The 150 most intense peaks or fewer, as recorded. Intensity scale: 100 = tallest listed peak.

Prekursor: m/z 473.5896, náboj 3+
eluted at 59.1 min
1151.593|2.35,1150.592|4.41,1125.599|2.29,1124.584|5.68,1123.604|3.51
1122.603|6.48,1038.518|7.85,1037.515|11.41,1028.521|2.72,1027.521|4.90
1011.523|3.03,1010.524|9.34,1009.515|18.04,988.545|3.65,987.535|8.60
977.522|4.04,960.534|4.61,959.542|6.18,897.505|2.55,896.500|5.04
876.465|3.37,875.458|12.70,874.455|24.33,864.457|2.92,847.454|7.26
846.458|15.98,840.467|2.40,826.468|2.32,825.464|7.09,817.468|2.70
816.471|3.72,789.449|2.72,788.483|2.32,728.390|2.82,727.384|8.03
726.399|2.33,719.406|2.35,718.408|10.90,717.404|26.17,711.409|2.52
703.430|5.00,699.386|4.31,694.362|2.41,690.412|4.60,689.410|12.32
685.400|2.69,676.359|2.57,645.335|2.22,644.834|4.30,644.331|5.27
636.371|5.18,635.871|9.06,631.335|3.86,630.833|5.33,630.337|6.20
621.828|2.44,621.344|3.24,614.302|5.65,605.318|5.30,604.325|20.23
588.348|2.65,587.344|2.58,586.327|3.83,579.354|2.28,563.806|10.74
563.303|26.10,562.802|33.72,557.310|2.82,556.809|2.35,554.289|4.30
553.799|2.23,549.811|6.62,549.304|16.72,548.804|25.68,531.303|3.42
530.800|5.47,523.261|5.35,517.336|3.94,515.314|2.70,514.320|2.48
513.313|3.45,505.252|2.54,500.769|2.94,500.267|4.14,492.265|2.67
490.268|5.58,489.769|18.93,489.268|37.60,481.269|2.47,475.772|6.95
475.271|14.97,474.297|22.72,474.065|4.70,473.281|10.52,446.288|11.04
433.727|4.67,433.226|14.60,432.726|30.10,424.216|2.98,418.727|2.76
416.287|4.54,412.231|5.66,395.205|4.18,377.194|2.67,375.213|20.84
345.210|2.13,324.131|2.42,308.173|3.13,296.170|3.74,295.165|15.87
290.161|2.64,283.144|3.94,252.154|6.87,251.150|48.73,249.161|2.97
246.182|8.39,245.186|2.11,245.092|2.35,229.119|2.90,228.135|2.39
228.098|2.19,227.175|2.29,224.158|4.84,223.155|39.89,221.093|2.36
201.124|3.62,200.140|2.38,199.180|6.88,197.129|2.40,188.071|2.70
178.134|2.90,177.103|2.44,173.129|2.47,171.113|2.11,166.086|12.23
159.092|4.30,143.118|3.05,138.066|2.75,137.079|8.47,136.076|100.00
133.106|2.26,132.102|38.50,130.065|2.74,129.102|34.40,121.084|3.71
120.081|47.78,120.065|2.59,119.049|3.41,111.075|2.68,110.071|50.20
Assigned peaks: 132.102 -> y1 +L | 295.165 -> y2 +Y | 711.409 -> y5 +RLF | 825.464 -> y6 +N | 896.500 -> y7 +A | 251.150 -> b2 +HL | 308.173 -> b3 +G | 395.205 -> b4 +S | 523.261 -> b5 +Q | 432.726 -> b8^2 +ANR | 977.522 -> b9 +L | 489.268 -> b9^2 | 1124.584 -> b10 +F | 562.802 -> b10^2 | 644.331 -> b11^2 +Y | 1150.592 -> y10-18 | 290.161 -> b3-18 | 377.194 -> b4-18 | 505.252 -> b5-18 | 424.216 -> b8-17^2 | 553.799 -> b10-18^2 | 554.289 -> b10-17^2 | 223.155 -> a2 | 143.118 -> internal LG-28 | 171.113 -> internal LG | 531.303 -> internal NRLF | 110.071 -> Imm-H | 120.081 -> Imm-F | 136.076 -> Imm-Y | 111.075 -> Imm-H+i | 121.084 -> Imm-F+i | 133.106 -> y1+i | 137.079 -> Imm-Y+i | 224.158 -> a2+i | 252.154 -> b2+i | 296.170 -> y2+i | 433.226 -> b8^2+i | 433.727 -> b8^2+2i | 489.769 -> b9^2+i | 490.268 -> b9^2+2i | 563.303 -> b10^2+i | 563.806 -> b10^2+2i | 644.834 -> b11^2+i | 645.335 -> b11^2+2i | 826.468 -> y6+i | 897.505 -> y7+i | 1151.593 -> y10-18+i
Plausible peptides:
1. HLGSQANRLFYL (confidence 99%)
Modified residues: none; Precursor error: +0.2 ppm; Intensity explained: 50%; Bond coverage: 10 of 11; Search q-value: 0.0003; Source protein: Glucose-6-phosphate 1-dehydrogenase (G6PD, P11413); Residues: 129-140; Measured neutral mass: 1417.747 Da

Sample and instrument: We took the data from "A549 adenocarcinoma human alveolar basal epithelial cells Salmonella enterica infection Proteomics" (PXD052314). Species listed for the study: Escherichia coli and Homo sapiens. No protease digestion was performed before the peptides were measured. For these measurements the instrument was Orbitrap Exploris 480 and fragmentation was done by HCD.